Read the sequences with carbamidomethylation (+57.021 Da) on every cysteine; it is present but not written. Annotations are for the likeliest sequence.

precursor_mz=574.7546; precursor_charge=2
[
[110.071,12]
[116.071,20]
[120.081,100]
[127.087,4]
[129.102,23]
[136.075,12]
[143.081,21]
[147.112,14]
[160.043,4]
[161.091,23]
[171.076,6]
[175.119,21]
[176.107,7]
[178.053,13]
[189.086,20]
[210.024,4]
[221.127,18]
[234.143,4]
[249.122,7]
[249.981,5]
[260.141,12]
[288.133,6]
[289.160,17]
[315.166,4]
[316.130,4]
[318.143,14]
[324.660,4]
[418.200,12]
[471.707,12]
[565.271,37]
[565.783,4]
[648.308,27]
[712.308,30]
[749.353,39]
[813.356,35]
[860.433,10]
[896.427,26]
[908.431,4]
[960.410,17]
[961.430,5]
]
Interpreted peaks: 175.119 y1, 289.160 y2, 418.200 y3, 565.271 y4, 712.308 y5, 813.356 y6, 960.410 y7, 189.086 b2, 648.308 y5-CH4SO, 749.353 y6-CH4SO, 896.427 y7-CH4SO, 471.707 y7-H2O 2+, 171.076 b2-H2O, 318.143 b3-H2O, 161.091 a2, 221.127 internal TF-CO, 249.122 internal TF, 120.081 F immonium
Best match: STFTM[+15.9949]FENR, 0.99
Modified residues: oxidation on M5; Calculated mass: 1147.4968 Da; Precursor mass error: -1.9 ppm; Backbone bonds with an ion: 7 of 8; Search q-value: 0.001; Precursor neutral mass: 1147.495 Da

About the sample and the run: Organisms in this study: Dictyostelium discoideum and Salmonella enterica subsp. enterica serovar Typhimurium str. 14028S. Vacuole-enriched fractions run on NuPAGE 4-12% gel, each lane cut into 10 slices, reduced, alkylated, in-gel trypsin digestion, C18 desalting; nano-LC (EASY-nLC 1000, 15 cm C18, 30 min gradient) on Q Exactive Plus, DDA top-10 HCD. The sample: fraction: gel slice 1. Cleaved with trypsin. Peptides were fragmented with HCD.